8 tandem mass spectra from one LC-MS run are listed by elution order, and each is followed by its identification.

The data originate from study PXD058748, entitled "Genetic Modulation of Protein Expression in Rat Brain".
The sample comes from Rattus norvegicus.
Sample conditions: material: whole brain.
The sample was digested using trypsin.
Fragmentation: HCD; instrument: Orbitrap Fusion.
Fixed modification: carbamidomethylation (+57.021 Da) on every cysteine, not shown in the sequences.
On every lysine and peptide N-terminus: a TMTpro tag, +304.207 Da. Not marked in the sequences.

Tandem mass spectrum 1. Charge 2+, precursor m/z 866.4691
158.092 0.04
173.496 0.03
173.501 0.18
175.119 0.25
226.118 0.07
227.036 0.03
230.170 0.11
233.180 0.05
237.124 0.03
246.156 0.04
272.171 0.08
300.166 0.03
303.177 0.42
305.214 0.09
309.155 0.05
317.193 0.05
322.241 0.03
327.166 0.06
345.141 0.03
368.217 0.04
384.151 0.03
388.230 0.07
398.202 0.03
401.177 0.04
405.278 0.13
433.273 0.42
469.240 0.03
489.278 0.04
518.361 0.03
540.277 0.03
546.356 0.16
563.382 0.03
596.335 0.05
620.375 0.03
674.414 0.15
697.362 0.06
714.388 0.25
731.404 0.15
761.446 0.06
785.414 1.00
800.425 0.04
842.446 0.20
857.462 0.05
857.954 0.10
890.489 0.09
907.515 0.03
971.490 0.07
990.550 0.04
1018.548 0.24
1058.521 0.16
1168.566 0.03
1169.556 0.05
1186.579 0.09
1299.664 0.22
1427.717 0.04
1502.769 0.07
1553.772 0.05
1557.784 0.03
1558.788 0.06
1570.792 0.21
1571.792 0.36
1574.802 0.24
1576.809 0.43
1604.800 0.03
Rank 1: QLQSEQPQTAAAR - confident
Calculated monoisotopic mass: 1730.9236 Da
Fragment assignments:
175.119 y(1) +R
246.156 y(2) +A
317.193 y(3) +A
388.230 y(4) +A
489.278 y(5) +T
714.388 y(7) +PQ
842.446 y(8) +Q
971.490 y(9) +E
1058.521 y(10) +S
1186.579 y(11) +Q
1299.664 y(12) +L
433.273 b(1) +Q
546.356 b(2) +L
674.414 b(3) +Q
761.446 b(4) +S
890.489 b(5) +E
1018.548 b(6) +Q
158.092 y(1)-17
300.166 y(3)-17
697.362 y(7)-17
1168.566 y(11)-18
1169.556 y(11)-17
405.278 a(1)
518.361 a(2)
990.550 a(6)
857.462 prec-18^2+
857.954 prec-17^2+
226.118 internal QP
309.155 internal PQT-18
327.166 internal PQT
345.141 internal QSE
398.202 internal PQTA
469.240 internal PQTAA
540.277 internal PQTAAA
305.214 cleaved tag

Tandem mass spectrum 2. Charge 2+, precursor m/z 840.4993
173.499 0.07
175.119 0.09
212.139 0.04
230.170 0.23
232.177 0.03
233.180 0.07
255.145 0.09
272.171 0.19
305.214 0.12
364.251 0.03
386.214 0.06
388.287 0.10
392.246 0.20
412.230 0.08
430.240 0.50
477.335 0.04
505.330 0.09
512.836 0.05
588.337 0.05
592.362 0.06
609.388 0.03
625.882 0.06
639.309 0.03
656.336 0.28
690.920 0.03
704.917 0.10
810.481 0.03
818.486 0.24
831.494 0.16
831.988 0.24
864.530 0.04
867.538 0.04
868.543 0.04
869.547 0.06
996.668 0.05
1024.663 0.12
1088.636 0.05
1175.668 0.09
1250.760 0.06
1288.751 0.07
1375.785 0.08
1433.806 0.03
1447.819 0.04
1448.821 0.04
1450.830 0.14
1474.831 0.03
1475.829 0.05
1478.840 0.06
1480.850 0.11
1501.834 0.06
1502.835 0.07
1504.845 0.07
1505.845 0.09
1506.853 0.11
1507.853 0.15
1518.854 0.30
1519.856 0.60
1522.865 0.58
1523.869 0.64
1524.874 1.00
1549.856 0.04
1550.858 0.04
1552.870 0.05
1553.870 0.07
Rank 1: SISKPEGTPR - confident
Calculated monoisotopic mass: 1678.9863 Da
Fragment assignments:
175.119 y(1) +R
272.171 y(2) +P
430.240 y(4) +GT
656.336 y(6) +PE
1088.636 y(7) +K
1175.668 y(8) +S
588.337 y(8)^2+
1288.751 y(9) +I
392.246 b(1) +S
505.330 b(2) +I
592.362 b(3) +S
1024.663 b(4) +K
1250.760 b(6) +PE
625.882 b(6)^2+
704.917 b(8)^2+ +GT
255.145 y(2)-17
412.230 y(4)-18
639.309 y(6)-17
364.251 a(1)
477.335 a(2)
996.668 a(4)
831.494 prec-18^2+
831.988 prec-17^2+
305.214 cleaved tag

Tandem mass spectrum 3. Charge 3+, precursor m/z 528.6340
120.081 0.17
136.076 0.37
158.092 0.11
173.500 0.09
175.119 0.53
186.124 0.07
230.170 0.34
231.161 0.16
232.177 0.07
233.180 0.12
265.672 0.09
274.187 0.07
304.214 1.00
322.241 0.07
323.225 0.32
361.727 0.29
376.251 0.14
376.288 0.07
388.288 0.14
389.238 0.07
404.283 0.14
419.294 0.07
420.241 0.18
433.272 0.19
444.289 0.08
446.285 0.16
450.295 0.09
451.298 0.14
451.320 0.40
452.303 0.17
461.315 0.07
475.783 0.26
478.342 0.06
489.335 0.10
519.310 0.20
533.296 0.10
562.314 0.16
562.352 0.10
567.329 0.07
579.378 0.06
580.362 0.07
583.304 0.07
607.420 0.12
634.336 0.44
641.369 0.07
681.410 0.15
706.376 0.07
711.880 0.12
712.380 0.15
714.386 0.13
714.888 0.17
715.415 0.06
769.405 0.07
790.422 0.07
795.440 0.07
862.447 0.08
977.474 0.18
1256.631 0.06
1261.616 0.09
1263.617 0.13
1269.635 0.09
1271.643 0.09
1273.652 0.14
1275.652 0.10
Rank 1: VDDIDDKR - confident
Calculated monoisotopic mass: 1582.8812 Da
Fragment assignments:
175.119 y(1) +R
607.420 y(2) +K
304.214 y(2)^2+
361.727 y(3)^2+ +D
475.783 y(5)^2+ +ID
533.296 y(6)^2+ +D
404.283 b(1) +V
519.310 b(2) +D
634.336 b(3) +D
862.447 b(5) +ID
977.474 b(6) +D
158.092 y(1)-17
376.288 a(1)

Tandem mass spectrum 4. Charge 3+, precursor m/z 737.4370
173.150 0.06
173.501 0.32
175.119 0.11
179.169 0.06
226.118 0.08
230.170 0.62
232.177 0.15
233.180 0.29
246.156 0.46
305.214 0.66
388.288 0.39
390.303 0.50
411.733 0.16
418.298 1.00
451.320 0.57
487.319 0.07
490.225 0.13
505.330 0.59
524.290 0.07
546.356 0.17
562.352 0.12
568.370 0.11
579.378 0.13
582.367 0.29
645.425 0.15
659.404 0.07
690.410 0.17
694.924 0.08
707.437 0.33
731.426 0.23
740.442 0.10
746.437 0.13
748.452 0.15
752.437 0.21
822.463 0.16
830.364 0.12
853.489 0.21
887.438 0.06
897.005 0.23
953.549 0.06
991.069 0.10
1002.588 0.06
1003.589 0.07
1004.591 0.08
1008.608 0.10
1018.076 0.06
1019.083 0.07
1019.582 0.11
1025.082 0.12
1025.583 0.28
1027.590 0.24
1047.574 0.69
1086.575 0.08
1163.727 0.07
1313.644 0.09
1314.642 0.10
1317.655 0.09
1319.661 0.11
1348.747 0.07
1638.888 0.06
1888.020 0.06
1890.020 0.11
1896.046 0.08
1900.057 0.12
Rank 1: ISPEKPQDQQK - confident
Calculated monoisotopic mass: 2209.2888 Da
Fragment assignments:
451.320 y(1) +K
579.378 y(2) +Q
707.437 y(3) +Q
822.463 y(4) +D
411.733 y(4)^2+
1047.574 y(6) +PQ
524.290 y(6)^2+
740.442 y(7)^2+ +K
853.489 y(9)^2+ +PE
897.005 y(10)^2+ +S
418.298 b(1) +I
505.330 b(2) +S
731.426 b(4) +PE
1163.727 b(5) +K
582.367 b(5)^2+
694.924 b(7)^2+ +PQ
752.437 b(8)^2+ +D
562.352 y(2)-17
690.410 y(3)-17
487.319 b(2)-18
390.303 a(1)
226.118 internal PQ
659.404 internal PEK
746.437 internal SPEK
305.214 cleaved tag

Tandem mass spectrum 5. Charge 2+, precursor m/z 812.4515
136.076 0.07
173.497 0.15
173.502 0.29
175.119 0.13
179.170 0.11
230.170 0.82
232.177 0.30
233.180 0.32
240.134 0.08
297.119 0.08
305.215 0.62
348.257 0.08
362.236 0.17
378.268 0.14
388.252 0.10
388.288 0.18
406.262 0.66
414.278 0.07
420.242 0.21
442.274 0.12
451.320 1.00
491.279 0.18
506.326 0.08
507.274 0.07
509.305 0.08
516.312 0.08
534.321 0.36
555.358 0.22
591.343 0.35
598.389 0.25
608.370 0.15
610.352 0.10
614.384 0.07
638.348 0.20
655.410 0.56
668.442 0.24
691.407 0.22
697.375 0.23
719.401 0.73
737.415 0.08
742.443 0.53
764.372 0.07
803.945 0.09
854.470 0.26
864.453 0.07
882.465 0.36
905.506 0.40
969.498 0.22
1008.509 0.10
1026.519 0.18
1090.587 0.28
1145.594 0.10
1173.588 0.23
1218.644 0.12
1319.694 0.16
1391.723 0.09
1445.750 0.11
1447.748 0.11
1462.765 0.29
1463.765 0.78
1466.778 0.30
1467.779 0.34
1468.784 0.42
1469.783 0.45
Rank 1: TQGQYSGFK - confident
Calculated monoisotopic mass: 1622.8914 Da
Fragment assignments:
451.320 y(1) +K
598.389 y(2) +F
655.410 y(3) +G
742.443 y(4) +S
905.506 y(5) +Y
1090.587 y(7) +GQ
1218.644 y(8) +Q
406.262 b(1) +T
534.321 b(2) +Q
591.343 b(3) +G
719.401 b(4) +Q
882.465 b(5) +Y
969.498 b(6) +S
1026.519 b(7) +G
1173.588 b(8) +F
516.312 b(2)-18
864.453 b(5)-18
1008.509 b(7)-18
378.268 a(1)
506.326 a(2)
691.407 a(4)
854.470 a(5)
1145.594 a(8)
803.945 prec-17^2+
136.076 immonium Y
305.215 cleaved tag

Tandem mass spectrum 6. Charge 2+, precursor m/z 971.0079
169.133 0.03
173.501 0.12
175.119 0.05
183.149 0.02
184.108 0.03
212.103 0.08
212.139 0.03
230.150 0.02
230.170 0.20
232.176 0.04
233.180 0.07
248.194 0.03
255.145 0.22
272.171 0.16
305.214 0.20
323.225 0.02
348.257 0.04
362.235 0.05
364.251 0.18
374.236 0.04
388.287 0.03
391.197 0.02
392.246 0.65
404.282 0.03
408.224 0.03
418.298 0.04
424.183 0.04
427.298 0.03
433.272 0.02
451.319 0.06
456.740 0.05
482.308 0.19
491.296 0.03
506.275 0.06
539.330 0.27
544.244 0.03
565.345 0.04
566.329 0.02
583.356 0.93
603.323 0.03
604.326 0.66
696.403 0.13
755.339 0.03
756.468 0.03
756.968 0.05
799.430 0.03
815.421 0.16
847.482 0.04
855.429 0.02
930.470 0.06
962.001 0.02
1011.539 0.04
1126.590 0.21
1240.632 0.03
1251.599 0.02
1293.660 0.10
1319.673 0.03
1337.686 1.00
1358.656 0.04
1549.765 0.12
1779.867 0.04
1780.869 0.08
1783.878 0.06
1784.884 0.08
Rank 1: SPDPNPVMTDTPIPR - confident
Calculated monoisotopic mass: 1939.9998 Da
Fragment assignments:
175.119 y(1) +R
272.171 y(2) +P
482.308 y(4) +PI
583.356 y(5) +T
799.430 y(7) +TD
930.470 y(8) +M
1126.590 y(10) +PV
1240.632 y(11) +N
1337.686 y(12) +P
1549.765 y(14) +PD
392.246 b(1) +S
604.326 b(3) +PD
815.421 b(5) +PN
1011.539 b(7) +PV
1358.656 b(10) +MTD
255.145 y(2)-17
565.345 y(5)-18
566.329 y(5)-17
1319.673 y(12)-18
364.251 a(1)
962.001 prec-18^2+
184.108 internal PN-28
212.103 internal PN
408.224 internal PNPV
424.183 internal PDPN
544.244 internal PVMTD
305.214 cleaved tag

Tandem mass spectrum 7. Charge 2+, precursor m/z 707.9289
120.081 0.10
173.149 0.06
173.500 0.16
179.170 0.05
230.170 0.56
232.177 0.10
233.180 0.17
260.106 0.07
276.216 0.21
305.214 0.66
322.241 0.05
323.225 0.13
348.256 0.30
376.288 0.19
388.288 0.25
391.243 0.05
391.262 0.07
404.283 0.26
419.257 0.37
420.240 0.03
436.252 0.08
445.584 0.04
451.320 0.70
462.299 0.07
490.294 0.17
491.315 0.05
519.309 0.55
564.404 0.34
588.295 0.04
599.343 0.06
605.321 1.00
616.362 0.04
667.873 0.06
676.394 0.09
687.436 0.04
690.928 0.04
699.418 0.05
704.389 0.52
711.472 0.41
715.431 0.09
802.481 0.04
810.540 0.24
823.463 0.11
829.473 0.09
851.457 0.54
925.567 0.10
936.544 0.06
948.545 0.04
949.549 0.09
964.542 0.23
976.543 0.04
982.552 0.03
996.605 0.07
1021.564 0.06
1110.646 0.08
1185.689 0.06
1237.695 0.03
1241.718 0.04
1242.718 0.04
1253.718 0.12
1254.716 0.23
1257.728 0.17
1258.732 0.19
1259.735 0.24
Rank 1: NADVFLK - confident
Calculated monoisotopic mass: 1413.8477 Da
Fragment assignments:
451.320 y(1) +K
564.404 y(2) +L
711.472 y(3) +F
810.540 y(4) +V
925.567 y(5) +D
996.605 y(6) +A
419.257 b(1) +N
490.294 b(2) +A
605.321 b(3) +D
704.389 b(4) +V
851.457 b(5) +F
964.542 b(6) +L
588.295 b(3)-17
391.262 a(1)
462.299 a(2)
676.394 a(4)
823.463 a(5)
936.544 a(6)
699.418 prec-17^2+
120.081 immonium F
305.214 cleaved tag

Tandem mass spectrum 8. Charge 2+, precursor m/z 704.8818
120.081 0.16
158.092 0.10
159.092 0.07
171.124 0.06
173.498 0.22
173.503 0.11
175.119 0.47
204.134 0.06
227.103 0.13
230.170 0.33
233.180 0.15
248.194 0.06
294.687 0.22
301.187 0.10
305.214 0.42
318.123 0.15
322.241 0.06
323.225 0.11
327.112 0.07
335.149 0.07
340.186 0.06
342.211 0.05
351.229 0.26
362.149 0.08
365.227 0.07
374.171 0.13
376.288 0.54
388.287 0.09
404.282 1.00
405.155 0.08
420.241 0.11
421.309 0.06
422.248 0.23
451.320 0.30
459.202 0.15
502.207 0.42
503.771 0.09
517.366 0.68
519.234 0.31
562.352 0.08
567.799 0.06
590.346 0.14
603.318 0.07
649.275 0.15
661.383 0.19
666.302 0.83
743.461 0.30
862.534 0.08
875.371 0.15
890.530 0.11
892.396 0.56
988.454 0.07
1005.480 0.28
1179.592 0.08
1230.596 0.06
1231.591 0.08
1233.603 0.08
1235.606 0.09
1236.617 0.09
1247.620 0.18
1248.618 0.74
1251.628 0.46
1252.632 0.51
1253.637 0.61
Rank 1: VLPEFPSCR - confident
Calculated monoisotopic mass: 1407.7505 Da
Fragment assignments:
175.119 y(1) +R
335.149 y(2) +C
519.234 y(4) +PS
666.302 y(5) +F
892.396 y(7) +PE
1005.480 y(8) +L
404.282 b(1) +V
517.366 b(2) +L
743.461 b(4) +PE
890.530 b(5) +F
158.092 y(1)-17
318.123 y(2)-17
405.155 y(3)-17
502.207 y(4)-17
649.275 y(5)-17
875.371 y(7)-17
988.454 y(8)-17
376.288 a(1)
862.534 a(5)
227.103 internal PE
340.186 internal LPE
374.171 internal PEF
120.081 immonium F
305.214 cleaved tag